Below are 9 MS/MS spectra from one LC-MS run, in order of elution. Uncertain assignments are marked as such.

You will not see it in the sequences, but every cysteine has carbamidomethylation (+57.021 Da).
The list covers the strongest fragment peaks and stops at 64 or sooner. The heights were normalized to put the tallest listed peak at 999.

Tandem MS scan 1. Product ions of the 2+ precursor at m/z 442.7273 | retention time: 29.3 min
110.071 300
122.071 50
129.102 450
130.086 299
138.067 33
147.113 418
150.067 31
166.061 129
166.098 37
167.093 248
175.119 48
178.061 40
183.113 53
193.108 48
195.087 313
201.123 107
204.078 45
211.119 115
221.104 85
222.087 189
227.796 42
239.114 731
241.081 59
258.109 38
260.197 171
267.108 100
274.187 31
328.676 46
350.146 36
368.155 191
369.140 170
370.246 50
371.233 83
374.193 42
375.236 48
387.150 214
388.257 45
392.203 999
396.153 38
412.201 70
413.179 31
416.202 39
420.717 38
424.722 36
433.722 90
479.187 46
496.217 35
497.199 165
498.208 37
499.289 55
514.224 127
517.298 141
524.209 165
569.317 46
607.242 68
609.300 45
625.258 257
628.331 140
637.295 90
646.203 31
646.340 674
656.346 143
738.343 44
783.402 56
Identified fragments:
147.113 y1 +K
260.197 y2 +L
388.257 y3 +Q
517.298 y4 +E
646.340 y5 +E
783.402 y6 +H
392.203 y6^2
239.114 b2 +TH
368.155 b3 +E
497.199 b4 +E
625.258 b5 +Q
738.343 b6 +L
129.102 y1-H2O
130.086 y1-NH3
370.246 y3-H2O
371.233 y3-NH3
499.289 y4-H2O
628.331 y5-H2O
221.104 b2-H2O
350.146 b3-H2O
479.187 b4-H2O
607.242 b5-H2O
211.119 a2
433.722 prec-H2O^2
258.109 EQ internal
267.108 HE internal
369.140 EEQ-H2O internal
387.150 EEQ internal
396.153 HEE internal
524.209 HEEQ internal
110.071 imm. H
Top hit: THEEQLK - confident
Explained intensity: 73%
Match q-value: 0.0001

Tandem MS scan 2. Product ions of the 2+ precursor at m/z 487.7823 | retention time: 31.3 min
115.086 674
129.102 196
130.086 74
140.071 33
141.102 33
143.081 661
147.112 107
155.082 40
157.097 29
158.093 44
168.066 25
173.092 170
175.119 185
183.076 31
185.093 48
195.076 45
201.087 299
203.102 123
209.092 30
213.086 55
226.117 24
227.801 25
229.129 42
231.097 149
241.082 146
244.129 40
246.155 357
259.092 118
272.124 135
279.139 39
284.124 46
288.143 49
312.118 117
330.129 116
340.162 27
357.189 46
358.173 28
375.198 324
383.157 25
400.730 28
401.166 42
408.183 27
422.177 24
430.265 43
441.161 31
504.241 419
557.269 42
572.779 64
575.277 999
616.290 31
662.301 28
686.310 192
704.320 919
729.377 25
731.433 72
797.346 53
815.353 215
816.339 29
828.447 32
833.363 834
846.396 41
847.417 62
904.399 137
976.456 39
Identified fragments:
147.112 y1 +K
731.433 y6
430.265 y7^2 +K
244.129 b2 +DK
616.290 b5 +DKE
729.377 b6 +L
828.447 b7 +V
129.102 y1-H2O
130.086 y1-NH3
226.117 b2-H2O
Top hit: DKDKELVK - likely

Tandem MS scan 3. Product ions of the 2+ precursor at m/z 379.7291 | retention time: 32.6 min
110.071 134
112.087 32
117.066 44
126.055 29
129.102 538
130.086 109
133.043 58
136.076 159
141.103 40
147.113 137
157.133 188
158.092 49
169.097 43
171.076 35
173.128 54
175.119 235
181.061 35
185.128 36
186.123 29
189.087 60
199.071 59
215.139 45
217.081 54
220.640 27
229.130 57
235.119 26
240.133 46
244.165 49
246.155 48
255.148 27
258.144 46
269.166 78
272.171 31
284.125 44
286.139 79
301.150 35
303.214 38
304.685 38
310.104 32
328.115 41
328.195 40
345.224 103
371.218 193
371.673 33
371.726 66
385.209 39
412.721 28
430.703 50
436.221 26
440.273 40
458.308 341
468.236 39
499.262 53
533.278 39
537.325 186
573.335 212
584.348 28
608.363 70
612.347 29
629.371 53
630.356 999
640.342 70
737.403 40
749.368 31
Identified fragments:
175.119 y1 +R
246.155 y2 +A
345.224 y3 +V
458.308 y4 +I
573.335 y5 +D
630.356 y6 +G
186.123 b2 +KG
301.150 b3 +D
158.092 y1-NH3
229.130 y2-NH3
328.195 y3-NH3
612.347 y6-H2O
169.097 b2-NH3
284.125 b3-NH3
371.218 prec-NH3^2
286.139 GDI internal
385.209 GDIV internal
112.087 imm. R-NH3
Top hit: KGDIVAR - confident
Explained intensity: 45%
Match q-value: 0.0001
Probable second peptide in the scan: ALESEAPHKR (3+), giving b2 185.128, y2 303.214, y3 440.273, y4 537.325, y5 608.363, y6 737.403

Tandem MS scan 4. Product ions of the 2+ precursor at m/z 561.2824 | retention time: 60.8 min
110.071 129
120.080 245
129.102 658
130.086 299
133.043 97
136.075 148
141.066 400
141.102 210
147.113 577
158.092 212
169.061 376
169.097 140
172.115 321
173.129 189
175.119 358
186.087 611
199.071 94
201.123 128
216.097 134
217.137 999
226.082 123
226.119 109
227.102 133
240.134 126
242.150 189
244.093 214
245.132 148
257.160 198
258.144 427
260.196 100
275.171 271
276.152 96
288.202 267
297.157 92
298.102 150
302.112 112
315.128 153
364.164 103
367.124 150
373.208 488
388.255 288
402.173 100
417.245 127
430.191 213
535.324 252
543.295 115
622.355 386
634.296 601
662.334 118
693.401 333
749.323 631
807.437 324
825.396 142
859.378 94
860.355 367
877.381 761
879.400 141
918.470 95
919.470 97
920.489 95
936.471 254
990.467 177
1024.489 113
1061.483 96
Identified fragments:
147.113 y1 +K
275.171 y2 +Q
388.255 y3 +L
535.324 y4 +F
622.355 y5 +S
807.437 y7 +NA
936.471 y8 +E
186.087 b2 +AN
315.128 b3 +E
129.102 y1-H2O
130.086 y1-NH3
257.160 y2-H2O
258.144 y2-NH3
918.470 y8-H2O
169.061 b2-NH3
298.102 b3-NH3
158.092 a2
120.080 imm. F
919.470 y8-H2O isotope
Top hit: ANENASFLQK - confident
Explained intensity: 37%
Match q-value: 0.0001
Probable second peptide in the scan: MLQDGCELR (2+), giving y1 175.119, b2 245.132, y2 288.202, y3 417.245, y5 634.296, y6 749.323, y7 877.381, y8 990.467

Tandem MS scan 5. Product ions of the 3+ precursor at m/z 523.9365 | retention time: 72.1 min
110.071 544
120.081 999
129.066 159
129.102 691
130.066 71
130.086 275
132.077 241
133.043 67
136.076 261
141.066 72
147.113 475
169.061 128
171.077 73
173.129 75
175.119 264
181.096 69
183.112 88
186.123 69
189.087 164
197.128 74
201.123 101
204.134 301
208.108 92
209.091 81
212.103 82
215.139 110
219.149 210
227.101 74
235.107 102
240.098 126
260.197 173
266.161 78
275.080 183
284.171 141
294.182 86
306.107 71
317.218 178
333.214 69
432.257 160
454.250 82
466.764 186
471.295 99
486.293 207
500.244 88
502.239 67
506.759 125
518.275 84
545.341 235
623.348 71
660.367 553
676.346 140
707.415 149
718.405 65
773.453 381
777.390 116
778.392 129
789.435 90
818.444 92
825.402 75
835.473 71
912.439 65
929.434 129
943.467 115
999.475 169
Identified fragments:
147.113 y1 +K
260.197 y2 +L
486.293 y4 +PE
623.348 y5 +H
825.402 y7 +SD
912.439 y8 +S
999.475 y9 +S
500.244 y9^2
129.102 y1-H2O
130.086 y1-NH3
208.108 b2-H2O
209.091 b2-NH3
454.250 b4-H2O
929.434 b9-H2O
110.071 imm. H
120.081 imm. F
Top hit: QPVFVSSSDHPELK - confident
Explained intensity: 39%
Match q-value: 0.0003

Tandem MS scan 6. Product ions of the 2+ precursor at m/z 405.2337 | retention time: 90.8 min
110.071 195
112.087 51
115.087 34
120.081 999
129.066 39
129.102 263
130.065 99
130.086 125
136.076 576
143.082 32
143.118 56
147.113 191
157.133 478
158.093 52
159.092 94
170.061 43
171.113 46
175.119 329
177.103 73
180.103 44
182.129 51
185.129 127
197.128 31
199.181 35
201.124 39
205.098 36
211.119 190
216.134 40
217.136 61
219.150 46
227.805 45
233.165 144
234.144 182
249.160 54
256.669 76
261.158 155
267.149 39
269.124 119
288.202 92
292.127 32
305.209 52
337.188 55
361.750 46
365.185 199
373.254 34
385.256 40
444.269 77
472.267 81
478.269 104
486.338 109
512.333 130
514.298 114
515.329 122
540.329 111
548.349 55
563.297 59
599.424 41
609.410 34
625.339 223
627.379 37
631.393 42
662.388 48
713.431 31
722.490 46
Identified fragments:
147.113 y1 +K
234.144 y2 +S
365.185 y3 +M
478.269 y4 +L
625.339 y5 +F
185.129 b2 +AL
129.102 y1-H2O
130.086 y1-NH3
216.134 y2-H2O
157.133 a2
120.081 imm. F
Top hit: ALFLMSK - confident
Explained intensity: 40%
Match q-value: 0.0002

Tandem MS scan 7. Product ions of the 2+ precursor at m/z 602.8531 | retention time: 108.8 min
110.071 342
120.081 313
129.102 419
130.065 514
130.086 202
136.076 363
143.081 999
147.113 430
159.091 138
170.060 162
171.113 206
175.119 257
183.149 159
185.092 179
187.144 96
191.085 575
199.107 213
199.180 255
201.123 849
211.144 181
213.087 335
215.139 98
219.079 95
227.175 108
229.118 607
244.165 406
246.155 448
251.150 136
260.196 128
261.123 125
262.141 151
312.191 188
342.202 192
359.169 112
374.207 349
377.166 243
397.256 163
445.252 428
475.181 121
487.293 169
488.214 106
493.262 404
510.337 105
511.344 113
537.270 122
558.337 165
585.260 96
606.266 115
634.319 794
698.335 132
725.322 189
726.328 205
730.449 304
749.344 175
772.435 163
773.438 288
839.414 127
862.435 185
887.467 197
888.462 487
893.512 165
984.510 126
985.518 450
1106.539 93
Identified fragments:
147.113 y1 +K
244.165 y2 +P
730.449 y6
893.512 y7 +Y
199.107 b2 +TP
312.191 b3 +L
129.102 y1-H2O
130.086 y1-NH3
171.113 a2
136.076 imm. Y
Top hit: TPLYPYLLPK - probable
Explained intensity: 17%
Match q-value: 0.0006

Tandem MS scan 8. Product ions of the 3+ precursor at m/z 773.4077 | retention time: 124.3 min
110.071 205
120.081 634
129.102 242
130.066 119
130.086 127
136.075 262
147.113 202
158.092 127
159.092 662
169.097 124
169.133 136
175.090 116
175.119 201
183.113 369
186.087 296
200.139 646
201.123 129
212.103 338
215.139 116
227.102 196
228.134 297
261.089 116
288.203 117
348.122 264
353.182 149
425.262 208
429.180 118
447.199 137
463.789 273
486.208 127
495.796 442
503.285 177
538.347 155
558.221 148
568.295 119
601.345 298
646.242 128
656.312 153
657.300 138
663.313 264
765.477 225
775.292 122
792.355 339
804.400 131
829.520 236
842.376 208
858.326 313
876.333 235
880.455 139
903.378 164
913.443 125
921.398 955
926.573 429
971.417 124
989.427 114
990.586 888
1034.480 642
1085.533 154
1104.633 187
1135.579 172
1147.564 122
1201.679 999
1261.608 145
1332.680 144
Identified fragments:
175.119 y1 +R
288.203 y2 +I
425.262 y3 +H
538.347 y4 +L
765.477 y6 +NL
990.586 y8 +PQ
495.796 y8^2
1104.633 y9 +N
1201.679 y10 +P
601.345 y10^2
228.134 b2 +QV
158.092 y1-NH3
429.180 b4-NH3
558.221 b5-NH3
656.312 b6-H2O
657.300 b6-NH3
913.443 b9-H2O
200.139 a2
348.122 SME internal
110.071 imm. H
159.092 imm. W
Top hit: QVSMEVISGWPNPQNLLHIR - probable
Explained intensity: 40%
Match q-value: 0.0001
Probable second peptide in the scan: MAEDQAETIANLIEECGGLEK (3+), giving y1 147.113, y5 503.285, y6 663.313, b7 775.292, y7 792.355, y8 921.398, b9 989.427, y9 1034.480, y10 1147.564, y11 1261.608

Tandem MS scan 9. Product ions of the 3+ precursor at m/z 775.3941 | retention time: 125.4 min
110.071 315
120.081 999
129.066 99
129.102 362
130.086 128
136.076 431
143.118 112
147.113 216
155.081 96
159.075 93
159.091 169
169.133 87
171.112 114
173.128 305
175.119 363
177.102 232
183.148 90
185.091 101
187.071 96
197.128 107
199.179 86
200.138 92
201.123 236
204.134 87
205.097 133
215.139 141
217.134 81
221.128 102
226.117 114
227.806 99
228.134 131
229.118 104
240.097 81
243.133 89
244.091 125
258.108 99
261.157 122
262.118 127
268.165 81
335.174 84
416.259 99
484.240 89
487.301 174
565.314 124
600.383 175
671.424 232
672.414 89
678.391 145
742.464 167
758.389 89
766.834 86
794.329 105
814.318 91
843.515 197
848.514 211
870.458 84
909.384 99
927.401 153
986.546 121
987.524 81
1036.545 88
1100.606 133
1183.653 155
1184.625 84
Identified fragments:
175.119 y1 +R
416.259 y4 +LAG
487.301 y5 +A
600.383 y6 +L
671.424 y7 +A
742.464 y8 +A
843.515 y9 +T
1100.606 y12 +GEA
187.071 b2 +AD
244.091 b3 +G
814.318 b9
927.401 b10 +L
909.384 b10-H2O
159.075 a2
240.097 GEA-H2O internal
258.108 GEA internal
484.240 PSIGE internal
Top hit: ADGGPETGELPSIGEATAALALAGR - confident
Explained intensity: 25%
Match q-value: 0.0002

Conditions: Species of origin: Mus musculus. The study asks how changes in global protein synthesis rates alter protein degradation and dilution rates in mammalian cells. It combines live-cell imaging and modelling with label-free proteomics of mouse fibroblasts (NIH/3T3) and mouse embryonic stem cells (CGR8) treated with cycloheximide or DMSO vehicle. FASP digestion (TCEP reduction, iodoacetamide alkylation, trypsin/LysC), C18 StageTip desalting; nanoLC on 50 cm C18 column, 150 min gradient, Orbitrap Exploris 480, data-dependent HCD acquisition, label-free quantification. Proteins were cut into peptides with trypsin. Precursors were fragmented using HCD; instrument: Orbitrap Exploris 480.